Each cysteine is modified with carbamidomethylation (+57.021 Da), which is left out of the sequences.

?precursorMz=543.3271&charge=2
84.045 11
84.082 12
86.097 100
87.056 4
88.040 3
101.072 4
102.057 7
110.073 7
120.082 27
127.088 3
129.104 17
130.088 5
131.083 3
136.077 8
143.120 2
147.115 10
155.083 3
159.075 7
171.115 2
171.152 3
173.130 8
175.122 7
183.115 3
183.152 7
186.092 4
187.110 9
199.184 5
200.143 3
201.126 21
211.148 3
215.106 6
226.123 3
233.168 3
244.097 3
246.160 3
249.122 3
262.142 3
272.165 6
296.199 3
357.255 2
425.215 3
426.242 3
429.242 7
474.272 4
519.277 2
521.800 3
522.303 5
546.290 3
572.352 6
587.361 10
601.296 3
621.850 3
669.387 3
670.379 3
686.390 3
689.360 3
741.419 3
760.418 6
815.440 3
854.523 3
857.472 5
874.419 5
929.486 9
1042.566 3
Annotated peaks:
y1 +R: 175.122
y2 +A: 246.160
y4 +EV: 474.272
y5 +L: 587.361
b2 +SL: 201.126
b7: 741.419
b2-H2O: 183.115
a2: 173.130
immonium E-H2O: 84.045
immonium L/I: 86.097
immonium Q: 101.072
immonium E: 102.057
Best hit: SLGLQLEVAR
Confidence in the match: likely, 70%
Neutral mass: 1084.640 Da

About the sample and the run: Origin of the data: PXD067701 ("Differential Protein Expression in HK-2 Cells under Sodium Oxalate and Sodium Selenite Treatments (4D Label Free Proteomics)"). Biological source: Homo sapiens. Sample details: strain: HK-2; material: cells. Protein digestion was performed with trypsin. Instrument: Q Exactive (fragmentation by HCD).